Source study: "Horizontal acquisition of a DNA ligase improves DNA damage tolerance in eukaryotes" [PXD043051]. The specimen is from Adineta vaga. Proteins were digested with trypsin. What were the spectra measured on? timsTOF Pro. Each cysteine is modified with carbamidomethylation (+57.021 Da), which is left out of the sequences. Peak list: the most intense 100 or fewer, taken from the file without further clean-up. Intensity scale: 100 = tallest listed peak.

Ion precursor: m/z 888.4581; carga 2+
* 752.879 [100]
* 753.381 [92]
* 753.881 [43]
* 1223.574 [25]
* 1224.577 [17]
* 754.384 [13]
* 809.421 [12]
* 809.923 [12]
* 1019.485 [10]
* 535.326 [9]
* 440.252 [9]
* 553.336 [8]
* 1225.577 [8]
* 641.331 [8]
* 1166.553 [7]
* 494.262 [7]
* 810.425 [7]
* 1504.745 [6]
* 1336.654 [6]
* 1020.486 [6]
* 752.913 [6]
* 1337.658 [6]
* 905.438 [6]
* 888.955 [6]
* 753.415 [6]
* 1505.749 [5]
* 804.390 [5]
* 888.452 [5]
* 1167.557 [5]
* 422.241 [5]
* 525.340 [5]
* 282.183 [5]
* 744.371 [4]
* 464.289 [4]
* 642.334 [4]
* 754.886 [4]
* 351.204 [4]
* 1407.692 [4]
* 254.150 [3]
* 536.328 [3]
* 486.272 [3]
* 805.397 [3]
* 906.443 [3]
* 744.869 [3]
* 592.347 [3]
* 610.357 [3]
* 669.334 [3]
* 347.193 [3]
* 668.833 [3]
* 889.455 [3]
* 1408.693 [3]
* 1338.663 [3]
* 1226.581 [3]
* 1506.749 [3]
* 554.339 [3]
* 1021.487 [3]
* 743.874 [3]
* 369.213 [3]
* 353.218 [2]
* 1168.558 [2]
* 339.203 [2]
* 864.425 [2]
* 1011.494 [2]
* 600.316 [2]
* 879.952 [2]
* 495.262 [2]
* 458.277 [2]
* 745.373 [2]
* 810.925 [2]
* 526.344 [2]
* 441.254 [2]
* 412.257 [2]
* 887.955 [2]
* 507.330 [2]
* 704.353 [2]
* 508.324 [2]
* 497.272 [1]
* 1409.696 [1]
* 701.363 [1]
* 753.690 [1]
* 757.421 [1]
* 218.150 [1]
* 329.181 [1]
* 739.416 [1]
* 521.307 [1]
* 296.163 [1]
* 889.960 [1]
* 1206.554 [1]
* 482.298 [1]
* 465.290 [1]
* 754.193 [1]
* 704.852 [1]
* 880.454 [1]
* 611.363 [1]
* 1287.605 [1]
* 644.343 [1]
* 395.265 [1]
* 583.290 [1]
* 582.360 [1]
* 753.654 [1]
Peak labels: y_2 (218.150), b_3-H2O (254.150), int LPA (282.183), y_3-H2O (329.181), int PALG (339.203), y_3 (347.193), b_4-H2O (351.204), b_4 (369.213), int LPAL (395.265), a_5 (412.257), b_5-H2O (422.241), b_5 (440.252), b_5 13C (441.254), int PALGF (486.272), y_4 (494.262), y_4 13C (495.262), a_6 (525.340), a_6 13C (526.344), b_6-H2O (535.326), b_6-H2O 13C (536.328), b_6 (553.336), b_6 13C (554.339), a_7 (582.360), b_7-H2O (592.347), int PALGFN (600.316), b_7 (610.357), b_7 13C (611.363), y_5 (641.331), y_5 13C (642.334), y_11^2+ (668.833), y_11^2+ 13C (669.334), y_12^2+ (704.353), y_12^2+ 13C (704.852), b_8-H2O (739.416), y_13-H2O^2+ (743.874), y_13-NH3^2+ (744.371), y_13-NH3^2+ 13C (744.869), y_13-NH3^2+ 13C2 (745.373), y_13^2+ (752.879), y_13^2+ 13C (753.381), b_8 (757.421), y_6 (804.390), y_6 13C (805.397), y_14^2+ (809.421), y_14^2+ 13C (809.923), y_14^2+ 13C2 (810.425), y_14^2+ 13C3 (810.925), precursor^2+ (888.452), precursor^2+ 13C (888.955), precursor^2+ 13C2 (889.455), precursor^2+ 13C3 (889.960), y_7 (905.438), y_7 13C (906.443), y_8 (1019.485), y_8 13C (1020.486), y_8 13C2 (1021.487), y_9 (1166.553), y_9 13C (1167.557), y_9 13C2 (1168.558), y_10-NH3 (1206.554), y_10 (1223.574), y_10 13C (1224.577), y_10 13C2 (1225.577), y_10 13C3 (1226.581), y_11 (1336.654), y_11 13C (1337.658), y_11 13C2 (1338.663), y_12 (1407.692), y_12 13C (1408.693), y_12 13C2 (1409.696), y_13 (1504.745), y_13 13C (1505.749), y_13 13C2 (1506.749)
Peptide call: ASLPALGFNTYFFEAK (confidence 99%)
Mods: none
Chemical formula: C86H122N18O23
Monoisotopic mass: 1774.8930 Da
Precursor mass error: +4.9 ppm
Intensity explained: 83%
Cleavages seen: 13 of 15
Neutral mass: 1774.902 Da